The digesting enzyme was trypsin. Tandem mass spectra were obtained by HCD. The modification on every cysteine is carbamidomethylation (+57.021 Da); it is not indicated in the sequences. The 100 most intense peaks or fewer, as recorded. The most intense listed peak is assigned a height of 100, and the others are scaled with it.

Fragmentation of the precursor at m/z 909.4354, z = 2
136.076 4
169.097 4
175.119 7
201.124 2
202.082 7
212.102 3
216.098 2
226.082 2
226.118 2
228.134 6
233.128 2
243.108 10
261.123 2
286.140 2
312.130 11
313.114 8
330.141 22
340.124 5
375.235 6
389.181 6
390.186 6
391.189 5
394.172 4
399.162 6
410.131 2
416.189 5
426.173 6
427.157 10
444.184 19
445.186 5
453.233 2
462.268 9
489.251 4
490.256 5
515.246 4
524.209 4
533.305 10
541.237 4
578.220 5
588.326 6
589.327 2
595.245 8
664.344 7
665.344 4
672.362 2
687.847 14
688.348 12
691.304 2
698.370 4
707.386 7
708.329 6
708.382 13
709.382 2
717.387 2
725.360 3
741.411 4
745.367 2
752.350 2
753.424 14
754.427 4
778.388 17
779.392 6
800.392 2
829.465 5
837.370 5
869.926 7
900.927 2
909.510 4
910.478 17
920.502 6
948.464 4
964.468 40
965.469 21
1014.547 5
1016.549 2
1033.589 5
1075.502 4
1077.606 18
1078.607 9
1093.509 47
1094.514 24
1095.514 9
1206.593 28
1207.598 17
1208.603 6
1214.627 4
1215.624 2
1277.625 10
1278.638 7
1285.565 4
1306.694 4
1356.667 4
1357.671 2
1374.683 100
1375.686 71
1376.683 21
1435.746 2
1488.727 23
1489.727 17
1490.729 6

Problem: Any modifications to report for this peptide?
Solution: No, there is none to report.

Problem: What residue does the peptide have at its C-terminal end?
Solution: Arginine, symbol R.

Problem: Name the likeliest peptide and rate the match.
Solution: NSQNPALEWNMASSIR, secure

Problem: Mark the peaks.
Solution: {"169.097": "int(PA)", "175.119": "y1", "201.124": "int(SI)", "202.082": "b2", "212.102": "int(NP)", "216.098": "int(SQ)", "243.108": "int(QN)", "312.130": "b3-H2O", "313.114": "b3-NH3", "330.141": "b3", "375.235": "y3", "416.189": "a4", "426.173": "b4-H2O", "427.157": "b4-NH3", "444.184": "b4", "445.186": "b4 iso1", "462.268": "y4", "524.209": "b5-NH3", "533.305": "y5", "541.237": "b5", "595.245": "b6-NH3", "664.344": "y6", "665.344": "y6 iso1", "687.847": "y12++", "688.348": "y12++ iso1", "708.329": "b7-NH3", "725.360": "b7", "778.388": "y7", "779.392": "y7 iso1", "837.370": "b8-NH3", "900.927": "precursor-NH3++", "964.468": "y8", "965.469": "y8 iso1", "1075.502": "y9-H2O", "1093.509": "y9", "1094.514": "y9 iso1", "1095.514": "y9 iso2", "1206.593": "y10", "1207.598": "y10 iso1", "1208.603": "y10 iso2", "1277.625": "y11", "1278.638": "y11 iso1", "1285.565": "b11", "1356.667": "y12-H2O", "1357.671": "y12-H2O iso1", "1374.683": "y12", "1375.686": "y12 iso1", "1376.683": "y12 iso2", "1488.727": "y13", "1489.727": "y13 iso1", "1490.729": "y13 iso2"}

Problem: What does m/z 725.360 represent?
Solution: m/z 725.360 is b7: the first 7 residues (NSQNPAL), charge 1+.

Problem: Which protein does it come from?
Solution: Intermembrane lipid transfer protein VPS13B (VPS13B, Q7Z7G8), residues 1662 to 1677.

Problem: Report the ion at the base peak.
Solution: m/z 1374.683, ion y12, the last 12 residues (PALEWNMASSIR), charge 1+.